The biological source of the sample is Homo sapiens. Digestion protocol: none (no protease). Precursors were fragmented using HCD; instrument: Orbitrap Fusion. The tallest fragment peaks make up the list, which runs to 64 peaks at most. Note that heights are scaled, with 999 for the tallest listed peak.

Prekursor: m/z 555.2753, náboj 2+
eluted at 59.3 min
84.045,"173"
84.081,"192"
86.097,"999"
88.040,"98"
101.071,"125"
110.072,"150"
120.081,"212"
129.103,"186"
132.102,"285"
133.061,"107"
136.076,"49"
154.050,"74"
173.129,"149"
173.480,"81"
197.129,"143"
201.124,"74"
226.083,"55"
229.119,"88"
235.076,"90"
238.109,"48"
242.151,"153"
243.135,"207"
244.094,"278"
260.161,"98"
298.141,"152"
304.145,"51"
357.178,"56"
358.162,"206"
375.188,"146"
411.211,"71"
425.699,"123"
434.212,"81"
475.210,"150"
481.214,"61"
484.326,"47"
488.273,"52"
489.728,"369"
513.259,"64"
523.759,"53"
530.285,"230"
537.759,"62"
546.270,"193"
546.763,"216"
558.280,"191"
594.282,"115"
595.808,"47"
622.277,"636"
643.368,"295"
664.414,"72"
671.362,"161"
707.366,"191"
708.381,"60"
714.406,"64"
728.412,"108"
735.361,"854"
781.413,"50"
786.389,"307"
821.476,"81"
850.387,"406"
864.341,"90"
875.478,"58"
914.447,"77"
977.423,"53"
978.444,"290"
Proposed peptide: RM(+15.99)NGFIDQI (99%)
Calculated monoisotopic mass: 1108.5335 Da
Bond coverage: 6 of 8
Protein's organism: Homo sapiens
Order not fixed by the main ion series: R1-M2, N3-G4
Peak annotations:
mz,ion
86.097,Imm-L/I
735.361,b6
622.277,b5
850.387,b7
489.728,b8++
786.389,b7-CH4SO
978.444,b8
132.102,y1
244.094,int(DQ)
546.763,precursor-NH3++
120.081,Imm-F
243.135,y2-NH3
358.162,y3-NH3
546.270,precursor-H2O++
707.366,a6
558.280,b5-CH4SO
84.045,Imm-Q-NH3
671.362,b6-CH4SO
242.151,y2-H2O
475.210,b4
375.188,y3
101.071,Imm-Q
425.699,b7++
594.282,a5
88.040,Imm-D
260.161,y2
229.119,int(ID)
914.447,b8-CH4SO
201.124,int(ID-CO)
411.211,b4-CH4SO
481.214,b8-NH3++
357.178,y3-H2O
488.273,y4
304.145,b2
238.109,b4++